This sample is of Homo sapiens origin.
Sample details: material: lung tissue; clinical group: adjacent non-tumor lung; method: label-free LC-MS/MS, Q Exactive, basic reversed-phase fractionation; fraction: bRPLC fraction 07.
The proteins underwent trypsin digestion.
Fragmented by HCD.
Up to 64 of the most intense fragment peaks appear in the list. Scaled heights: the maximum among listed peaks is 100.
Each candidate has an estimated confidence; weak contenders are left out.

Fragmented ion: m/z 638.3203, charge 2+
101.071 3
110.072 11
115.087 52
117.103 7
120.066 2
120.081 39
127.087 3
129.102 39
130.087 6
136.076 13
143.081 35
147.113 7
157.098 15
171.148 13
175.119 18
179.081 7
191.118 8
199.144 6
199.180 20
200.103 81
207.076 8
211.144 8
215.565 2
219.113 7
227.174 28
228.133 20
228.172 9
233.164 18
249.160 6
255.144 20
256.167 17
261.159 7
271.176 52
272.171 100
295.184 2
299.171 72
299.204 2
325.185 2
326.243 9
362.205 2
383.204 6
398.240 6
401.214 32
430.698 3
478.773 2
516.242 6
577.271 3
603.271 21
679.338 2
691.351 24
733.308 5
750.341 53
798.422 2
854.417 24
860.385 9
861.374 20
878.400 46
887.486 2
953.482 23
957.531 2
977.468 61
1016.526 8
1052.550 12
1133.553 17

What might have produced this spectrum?
[Carbamyl]-VGVVQFSDEPR
Est. probability: 0.99

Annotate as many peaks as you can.
272.171 (y2); 200.103 (b2); 299.171 (b3); 977.468 (y8); 750.341 (y6); 115.087 (a1); 271.176 (a3); 878.400 (y7); 120.081 (immonium F); 129.102 (internal-GV-CO); 143.081 (b1); 401.214 (y3); 603.271 (y5); 861.374 (y7-NH3); 255.144 (y2-NH3); 228.133 (internal-VQ); 175.119 (y1); 1133.553 (y10); 256.167 (internal-GVV); 157.098 (internal-GV); 171.148 (internal-VV-CO); 860.385 (y7-H2O); 516.242 (y4); 398.240 (b4); 199.144 (internal-VV); 383.204 (y3-H2O); 733.308 (y6-NH3); 101.071 (immonium Q); 430.698 (y7-H2O^2)

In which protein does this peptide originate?
Collagen alpha-3(VI) chain (COL6A3, P12111), residues 281 to 291.

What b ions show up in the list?
b1, b2, b3 and b4.

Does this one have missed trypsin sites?
Missed sites: 0.

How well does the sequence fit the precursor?
The mass error is +0.4 ppm, as the calculated m/z is 638.3200.